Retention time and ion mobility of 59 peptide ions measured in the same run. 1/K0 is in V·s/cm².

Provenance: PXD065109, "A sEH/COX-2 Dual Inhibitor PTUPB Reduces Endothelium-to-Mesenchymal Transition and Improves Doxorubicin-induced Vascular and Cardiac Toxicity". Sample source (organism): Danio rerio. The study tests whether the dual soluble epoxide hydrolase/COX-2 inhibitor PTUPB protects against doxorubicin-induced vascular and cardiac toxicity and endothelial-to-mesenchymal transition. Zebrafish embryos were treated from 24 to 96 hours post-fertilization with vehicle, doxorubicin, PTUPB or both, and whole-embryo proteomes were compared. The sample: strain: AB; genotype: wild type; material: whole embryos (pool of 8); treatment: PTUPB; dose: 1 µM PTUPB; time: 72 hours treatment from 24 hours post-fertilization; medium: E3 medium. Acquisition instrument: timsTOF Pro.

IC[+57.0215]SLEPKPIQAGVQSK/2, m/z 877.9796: 62.6 min, 1/K0 1.094
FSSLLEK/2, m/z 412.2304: 31.1 min, 1/K0 0.732
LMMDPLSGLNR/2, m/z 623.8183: 67.5 min, 1/K0 0.892
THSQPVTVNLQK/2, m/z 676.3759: 25.4 min, 1/K0 0.928
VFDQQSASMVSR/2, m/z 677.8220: 46.6 min, 1/K0 0.923
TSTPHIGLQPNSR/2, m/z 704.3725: 27.6 min, 1/K0 0.954
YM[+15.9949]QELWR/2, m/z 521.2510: 31.8 min, 1/K0 0.796
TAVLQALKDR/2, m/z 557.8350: 30.0 min, 1/K0 0.885
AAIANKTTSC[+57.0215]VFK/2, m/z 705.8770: 26.7 min, 1/K0 1.001
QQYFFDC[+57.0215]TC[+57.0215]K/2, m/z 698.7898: 54.6 min, 1/K0 0.940
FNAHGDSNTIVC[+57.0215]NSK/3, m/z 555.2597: 23.3 min, 1/K0 0.756
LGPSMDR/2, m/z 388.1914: 23.1 min, 1/K0 0.719
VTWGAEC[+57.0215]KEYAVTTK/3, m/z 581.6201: 63.3 min, 1/K0 0.783
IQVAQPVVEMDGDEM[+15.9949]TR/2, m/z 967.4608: 52.5 min, 1/K0 1.105
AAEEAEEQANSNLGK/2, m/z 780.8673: 21.6 min, 1/K0 0.972
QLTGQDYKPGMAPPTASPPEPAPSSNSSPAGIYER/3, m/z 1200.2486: 61.3 min, 1/K0 1.034
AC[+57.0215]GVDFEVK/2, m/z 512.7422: 31.6 min, 1/K0 0.820
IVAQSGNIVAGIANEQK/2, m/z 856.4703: 54.2 min, 1/K0 1.050
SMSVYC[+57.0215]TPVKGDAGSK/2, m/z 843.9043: 26.9 min, 1/K0 1.030
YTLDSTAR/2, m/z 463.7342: 23.2 min, 1/K0 0.784
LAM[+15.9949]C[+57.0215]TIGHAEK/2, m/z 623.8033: 20.6 min, 1/K0 0.915
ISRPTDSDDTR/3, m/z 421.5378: 17.9 min, 1/K0 0.723
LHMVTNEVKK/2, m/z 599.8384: 21.7 min, 1/K0 0.907
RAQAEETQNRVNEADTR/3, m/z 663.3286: 18.2 min, 1/K0 0.856
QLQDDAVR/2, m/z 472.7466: 20.7 min, 1/K0 0.818
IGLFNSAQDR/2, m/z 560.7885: 58.9 min, 1/K0 0.855
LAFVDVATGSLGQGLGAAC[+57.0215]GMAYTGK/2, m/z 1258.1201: 67.3 min, 1/K0 1.282
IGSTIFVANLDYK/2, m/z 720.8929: 67.3 min, 1/K0 0.931
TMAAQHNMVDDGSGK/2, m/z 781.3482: 21.0 min, 1/K0 1.014
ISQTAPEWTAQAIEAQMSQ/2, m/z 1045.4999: 53.5 min, 1/K0 1.156
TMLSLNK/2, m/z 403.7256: 29.2 min, 1/K0 0.737
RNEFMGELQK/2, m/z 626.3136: 28.9 min, 1/K0 0.907
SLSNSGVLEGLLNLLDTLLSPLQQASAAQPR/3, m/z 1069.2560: 70.2 min, 1/K0 1.069
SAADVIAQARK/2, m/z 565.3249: 25.1 min, 1/K0 0.897
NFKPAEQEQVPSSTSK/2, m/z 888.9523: 23.9 min, 1/K0 1.051
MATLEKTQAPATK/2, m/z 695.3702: 22.7 min, 1/K0 0.995
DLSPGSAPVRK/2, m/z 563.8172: 22.5 min, 1/K0 0.865
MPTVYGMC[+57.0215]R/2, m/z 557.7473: 55.7 min, 1/K0 0.849
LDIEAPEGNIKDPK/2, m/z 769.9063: 61.6 min, 1/K0 1.053
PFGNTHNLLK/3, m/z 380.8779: 28.9 min, 1/K0 0.713
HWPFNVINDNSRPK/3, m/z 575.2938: 68.5 min, 1/K0 0.822
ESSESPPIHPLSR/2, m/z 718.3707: 28.0 min, 1/K0 0.947
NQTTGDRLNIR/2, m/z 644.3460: 23.3 min, 1/K0 0.929
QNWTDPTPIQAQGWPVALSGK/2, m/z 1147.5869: 66.2 min, 1/K0 1.205
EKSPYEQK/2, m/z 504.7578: 14.7 min, 1/K0 0.790
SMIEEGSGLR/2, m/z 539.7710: 28.1 min, 1/K0 0.813
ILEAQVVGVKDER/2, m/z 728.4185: 63.8 min, 1/K0 1.031
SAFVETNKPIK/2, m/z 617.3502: 25.1 min, 1/K0 0.914
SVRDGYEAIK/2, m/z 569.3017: 23.0 min, 1/K0 0.875
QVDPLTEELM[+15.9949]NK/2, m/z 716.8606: 55.2 min, 1/K0 0.967
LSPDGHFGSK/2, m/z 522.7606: 22.5 min, 1/K0 0.822
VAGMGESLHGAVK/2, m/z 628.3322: 26.2 min, 1/K0 0.940
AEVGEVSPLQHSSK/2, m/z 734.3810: 25.9 min, 1/K0 0.995
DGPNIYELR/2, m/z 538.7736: 53.5 min, 1/K0 0.828
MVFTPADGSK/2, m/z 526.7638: 28.7 min, 1/K0 0.814
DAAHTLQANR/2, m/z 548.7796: 19.4 min, 1/K0 0.835
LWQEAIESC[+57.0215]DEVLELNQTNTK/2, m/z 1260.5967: 61.6 min, 1/K0 1.246
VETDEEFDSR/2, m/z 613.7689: 23.6 min, 1/K0 0.875
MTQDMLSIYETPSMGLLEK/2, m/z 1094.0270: 67.4 min, 1/K0 1.228